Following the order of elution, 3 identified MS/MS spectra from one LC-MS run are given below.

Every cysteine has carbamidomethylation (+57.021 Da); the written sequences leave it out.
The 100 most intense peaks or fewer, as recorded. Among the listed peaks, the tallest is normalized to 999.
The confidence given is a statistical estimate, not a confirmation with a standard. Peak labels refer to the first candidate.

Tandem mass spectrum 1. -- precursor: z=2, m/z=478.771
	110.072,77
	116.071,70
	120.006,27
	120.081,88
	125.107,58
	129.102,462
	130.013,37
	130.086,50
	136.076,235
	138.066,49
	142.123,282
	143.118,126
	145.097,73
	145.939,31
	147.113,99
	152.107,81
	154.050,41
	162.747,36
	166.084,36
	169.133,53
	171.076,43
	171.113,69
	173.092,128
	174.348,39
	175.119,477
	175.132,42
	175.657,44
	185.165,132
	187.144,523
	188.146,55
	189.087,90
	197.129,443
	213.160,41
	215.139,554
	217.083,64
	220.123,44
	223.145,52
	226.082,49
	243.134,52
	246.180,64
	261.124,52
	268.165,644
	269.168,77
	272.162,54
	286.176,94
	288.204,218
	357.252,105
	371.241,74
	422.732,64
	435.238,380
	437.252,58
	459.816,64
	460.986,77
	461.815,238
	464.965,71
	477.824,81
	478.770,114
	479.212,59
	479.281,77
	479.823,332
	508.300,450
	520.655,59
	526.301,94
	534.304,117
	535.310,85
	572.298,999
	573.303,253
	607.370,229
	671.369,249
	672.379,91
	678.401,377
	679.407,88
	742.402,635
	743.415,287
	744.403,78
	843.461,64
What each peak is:
572.298: y4
268.165: b3-H2O
742.402: y6
215.139: b2
187.144: a2
175.119: y1
508.300: y4-CH4SO
197.129: b2-H2O
435.238: y3
678.401: y6-CH4SO
573.303: y4 isotope
671.369: y5
607.370: y5-CH4SO
288.204: y2
173.092: int(TA)
143.118: int(AV-CO)
478.770: parent++
286.176: b3
679.407: y6-CH4SO isotope
269.168: b3-H2O isotope
110.072: immonium H
371.241: y3-CH4SO
145.097: int(TA-CO)
171.113: int(AV)
843.461: y7
188.146: a2 isotope
272.162: int(TAV)
261.124: int(M[Oxidation]I)
Suggested sequence: LTAVHM[Oxidation]IR
P(correct): 99%
Theoretical neutral mass: 955.5273 Da | From protein: AP-1 complex subunit gamma-like 2 (AP1G2, O75843) | Species: Homo sapiens | Neutral mass: 955.527 Da

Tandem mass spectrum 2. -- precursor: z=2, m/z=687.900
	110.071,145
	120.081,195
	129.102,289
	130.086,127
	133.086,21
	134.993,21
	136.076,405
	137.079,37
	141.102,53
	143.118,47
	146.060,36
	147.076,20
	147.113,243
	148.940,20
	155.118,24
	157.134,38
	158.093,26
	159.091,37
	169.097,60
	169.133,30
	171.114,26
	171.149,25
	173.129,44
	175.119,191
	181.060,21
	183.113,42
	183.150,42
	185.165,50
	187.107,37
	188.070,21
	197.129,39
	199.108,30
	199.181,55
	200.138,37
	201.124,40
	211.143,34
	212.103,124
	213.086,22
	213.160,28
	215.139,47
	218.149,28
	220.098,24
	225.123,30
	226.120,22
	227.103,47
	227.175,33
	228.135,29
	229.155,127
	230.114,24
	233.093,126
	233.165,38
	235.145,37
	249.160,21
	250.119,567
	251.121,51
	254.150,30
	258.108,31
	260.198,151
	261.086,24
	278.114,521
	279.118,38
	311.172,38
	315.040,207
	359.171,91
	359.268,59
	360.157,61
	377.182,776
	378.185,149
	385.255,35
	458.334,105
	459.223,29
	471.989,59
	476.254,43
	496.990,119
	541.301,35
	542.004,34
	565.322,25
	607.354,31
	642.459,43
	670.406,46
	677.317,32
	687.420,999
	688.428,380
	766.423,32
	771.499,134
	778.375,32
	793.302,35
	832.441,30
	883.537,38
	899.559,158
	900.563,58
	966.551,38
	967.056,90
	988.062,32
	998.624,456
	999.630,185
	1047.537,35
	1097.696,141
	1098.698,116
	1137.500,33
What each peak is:
377.182: b3
250.119: a2
278.114: b2
998.624: y9
136.076: immonium Y
129.102: y1-H2O
147.113: y1
999.630: y9 isotope
899.559: y8
260.198: y2
378.185: b3 isotope
1097.696: y10
771.499: y7
130.086: y1-NH3
1098.698: y10 isotope
458.334: y4
359.171: b3-H2O
360.157: b3-NH3
359.268: y3
900.563: y8 isotope
251.121: a2 isotope
185.165: int(IV-CO)
476.254: b4
642.459: y6
279.118: b2 isotope
200.138: int(VQ-CO)
137.079: immonium Y isotope
258.108: int(QE)
228.135: int(VQ)
459.223: b4-NH3
213.160: int(IV)
261.086: b2-NH3
230.114: int(QE-CO)
Suggested sequence: NYVVQEAIVVIK
P(correct): 99%
Theoretical neutral mass: 1373.7919 Da | From protein: AP-1 complex subunit beta-1 (AP1B1, Q10567) | Species: Homo sapiens | Neutral mass: 1373.785 Da

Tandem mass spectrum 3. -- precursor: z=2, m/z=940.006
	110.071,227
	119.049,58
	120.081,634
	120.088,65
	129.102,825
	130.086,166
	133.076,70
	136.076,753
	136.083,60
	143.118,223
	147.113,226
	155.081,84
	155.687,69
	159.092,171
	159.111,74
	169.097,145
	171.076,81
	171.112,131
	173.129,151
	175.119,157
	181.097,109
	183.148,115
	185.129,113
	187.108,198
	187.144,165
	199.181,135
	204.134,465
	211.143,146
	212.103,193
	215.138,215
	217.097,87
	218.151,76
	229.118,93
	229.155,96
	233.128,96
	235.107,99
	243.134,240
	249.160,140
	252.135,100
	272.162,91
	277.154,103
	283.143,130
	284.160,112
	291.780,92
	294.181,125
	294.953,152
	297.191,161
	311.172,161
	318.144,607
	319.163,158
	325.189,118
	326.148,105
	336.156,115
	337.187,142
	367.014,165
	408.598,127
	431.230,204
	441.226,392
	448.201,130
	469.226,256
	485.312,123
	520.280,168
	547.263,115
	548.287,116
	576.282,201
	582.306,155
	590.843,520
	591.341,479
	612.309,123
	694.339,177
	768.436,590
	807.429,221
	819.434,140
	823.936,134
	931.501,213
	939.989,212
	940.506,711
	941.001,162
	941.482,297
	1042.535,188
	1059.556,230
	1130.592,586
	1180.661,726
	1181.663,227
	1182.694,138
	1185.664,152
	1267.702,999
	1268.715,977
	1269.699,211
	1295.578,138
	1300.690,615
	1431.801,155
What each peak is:
1267.702: y11
1268.715: y11 isotope
129.102: y1-H2O
136.076: immonium Y
120.081: immonium F
318.144: b3-H2O
204.134: y2
110.071: immonium H
147.113: y1
807.429: y7
931.501: parent-NH3++
431.230: b4-H2O
187.108: y2-NH3
694.339: y6
520.280: y9-H2O++
130.086: y1-NH3
319.163: y3
1431.801: b12
1185.664: b10
448.201: y4
612.309: b5
336.156: b3
547.263: y5
235.107: b2
217.097: b2-H2O
Suggested sequence: FSTLYPLHILFVEDGK
P(correct): 99%
Theoretical neutral mass: 1877.9927 Da | From protein: AP-1 complex subunit beta-1 (AP1B1, Q10567) | Species: Homo sapiens | Neutral mass: 1877.997 Da

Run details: Source organism: Homo sapiens. Fragmented by HCD.